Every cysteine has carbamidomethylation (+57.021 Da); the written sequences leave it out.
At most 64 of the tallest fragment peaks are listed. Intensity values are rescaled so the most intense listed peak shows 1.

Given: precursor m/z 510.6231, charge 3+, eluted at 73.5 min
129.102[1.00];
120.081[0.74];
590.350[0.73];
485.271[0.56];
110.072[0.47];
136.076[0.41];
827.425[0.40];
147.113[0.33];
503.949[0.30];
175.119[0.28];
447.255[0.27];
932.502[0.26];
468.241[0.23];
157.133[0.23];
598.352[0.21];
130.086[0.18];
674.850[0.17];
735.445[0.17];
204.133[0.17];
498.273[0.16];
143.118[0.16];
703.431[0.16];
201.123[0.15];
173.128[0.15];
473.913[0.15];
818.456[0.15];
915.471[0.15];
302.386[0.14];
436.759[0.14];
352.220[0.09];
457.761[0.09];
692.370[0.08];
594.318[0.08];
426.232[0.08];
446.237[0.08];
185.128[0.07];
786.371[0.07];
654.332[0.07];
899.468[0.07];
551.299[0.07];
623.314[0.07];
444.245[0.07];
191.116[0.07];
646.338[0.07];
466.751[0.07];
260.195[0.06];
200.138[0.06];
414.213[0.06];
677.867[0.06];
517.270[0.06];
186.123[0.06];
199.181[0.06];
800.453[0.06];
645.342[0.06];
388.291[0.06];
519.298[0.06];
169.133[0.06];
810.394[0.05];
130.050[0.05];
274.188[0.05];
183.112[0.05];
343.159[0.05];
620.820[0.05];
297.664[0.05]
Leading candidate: KENIINDLSDKLK
Posterior probability: 99%
Modifications: none
Error: +0.9 ppm
Matched intensity: 46%
Cleavages seen: 8 of 12
From protein: RB1-inducible coiled-coil protein 1 (RB1CC1, Q8TDY2)
Taxon: Homo sapiens
Assignments: 129.102 y1-H2O+; 130.086 y1-NH3+; 147.113 y1+; 260.195 y2+; 343.159 internal IND; 352.220 y6++; 388.291 y3+; 414.213 b7++; 444.245 internal LSDK; 466.751 y8++; 468.241 b4-NH3+; 485.271 b4+; 590.350 y5+; 598.352 b5+; 692.370 b12++; 703.431 y6+; 800.453 y7-H2O+; 810.394 b7-NH3+; 818.456 y7+; 827.425 b7+; 915.471 y8-NH3+; 932.502 y8+

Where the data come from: Species of origin: Homo sapiens. The sample: material: cultured breast cancer cells; fraction: 01. Enzyme: trypsin. Tandem mass spectra were obtained by HCD.